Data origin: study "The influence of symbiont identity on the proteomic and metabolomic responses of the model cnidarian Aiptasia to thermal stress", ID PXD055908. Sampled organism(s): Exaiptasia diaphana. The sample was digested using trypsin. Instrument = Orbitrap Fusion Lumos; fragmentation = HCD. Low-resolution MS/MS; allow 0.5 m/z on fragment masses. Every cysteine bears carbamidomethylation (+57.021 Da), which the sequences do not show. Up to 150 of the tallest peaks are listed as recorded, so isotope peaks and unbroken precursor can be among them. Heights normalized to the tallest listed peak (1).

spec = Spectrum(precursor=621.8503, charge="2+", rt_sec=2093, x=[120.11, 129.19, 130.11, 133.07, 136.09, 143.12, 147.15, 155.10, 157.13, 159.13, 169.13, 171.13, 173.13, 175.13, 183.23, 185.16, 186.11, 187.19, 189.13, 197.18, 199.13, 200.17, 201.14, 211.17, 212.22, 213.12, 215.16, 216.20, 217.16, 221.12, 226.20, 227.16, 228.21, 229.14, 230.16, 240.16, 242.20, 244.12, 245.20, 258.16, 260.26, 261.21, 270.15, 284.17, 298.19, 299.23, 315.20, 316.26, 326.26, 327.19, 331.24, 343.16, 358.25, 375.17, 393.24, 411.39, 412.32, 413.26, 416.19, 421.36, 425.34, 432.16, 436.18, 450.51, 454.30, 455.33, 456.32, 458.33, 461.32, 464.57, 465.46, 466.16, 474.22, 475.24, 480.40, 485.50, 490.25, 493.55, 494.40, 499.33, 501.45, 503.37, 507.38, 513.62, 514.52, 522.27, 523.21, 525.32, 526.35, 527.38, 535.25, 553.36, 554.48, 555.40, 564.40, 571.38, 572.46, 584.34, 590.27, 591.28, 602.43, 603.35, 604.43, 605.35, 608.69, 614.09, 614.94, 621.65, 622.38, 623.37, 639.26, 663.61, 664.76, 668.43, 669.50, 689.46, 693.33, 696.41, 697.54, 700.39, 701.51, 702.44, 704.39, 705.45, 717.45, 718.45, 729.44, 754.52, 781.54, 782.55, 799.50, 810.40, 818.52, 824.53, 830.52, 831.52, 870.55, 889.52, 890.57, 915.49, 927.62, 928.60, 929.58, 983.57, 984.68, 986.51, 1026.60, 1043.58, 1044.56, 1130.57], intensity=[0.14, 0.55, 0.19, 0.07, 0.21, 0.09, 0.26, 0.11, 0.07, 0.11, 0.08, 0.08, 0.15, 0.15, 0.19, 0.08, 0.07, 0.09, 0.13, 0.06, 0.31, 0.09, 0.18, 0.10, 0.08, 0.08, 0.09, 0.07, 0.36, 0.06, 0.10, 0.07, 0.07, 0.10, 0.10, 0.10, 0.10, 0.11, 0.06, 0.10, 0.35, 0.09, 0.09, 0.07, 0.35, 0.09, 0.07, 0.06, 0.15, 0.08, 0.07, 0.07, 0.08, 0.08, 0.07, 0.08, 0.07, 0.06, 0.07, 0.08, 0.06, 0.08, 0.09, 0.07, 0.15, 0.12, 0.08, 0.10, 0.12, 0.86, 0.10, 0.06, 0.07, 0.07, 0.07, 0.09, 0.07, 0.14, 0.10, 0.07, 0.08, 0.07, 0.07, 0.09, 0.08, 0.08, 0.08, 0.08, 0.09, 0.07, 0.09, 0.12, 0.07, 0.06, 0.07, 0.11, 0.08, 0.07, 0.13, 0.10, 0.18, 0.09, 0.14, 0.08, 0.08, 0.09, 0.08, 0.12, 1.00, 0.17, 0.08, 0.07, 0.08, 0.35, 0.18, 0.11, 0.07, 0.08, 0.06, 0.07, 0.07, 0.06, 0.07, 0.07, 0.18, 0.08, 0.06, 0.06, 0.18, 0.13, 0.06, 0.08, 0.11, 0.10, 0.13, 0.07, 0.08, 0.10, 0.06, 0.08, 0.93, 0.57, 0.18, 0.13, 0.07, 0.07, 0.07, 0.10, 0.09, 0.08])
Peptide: DTVPLDKVDLK (99%)
PTMs: none
Formula: C55H95N13O19
Theoretical neutral mass: 1241.6867 Da
Intensity explained: 33%
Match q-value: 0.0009
Protein: DJ-1/PfpI domain-containing protein (A0A913XRD9)
Location: 84-94
What each peak is:
y1-H2O: 129.19
y1: 147.15
a2: 189.13
b2-H2O: 199.13
b2: 217.16
y2-H2O: 242.20
y2: 260.26
b3-H2O: 298.19
y3-NH3: 358.25
y3: 375.17
b4: 413.26
y8++: 464.57
y4: 474.22
b5: 526.35
y10++: 564.40
y5-H2O: 584.34
y5: 602.43
y5 M+1: 603.35
y6-NH3: 700.39
y6: 717.45
y6 M+1: 718.45
y7: 830.52
y7 M+1: 831.52
y8: 927.62
y8 M+1: 928.60
b9: 983.57
b9 M+1: 984.68
y9: 1026.60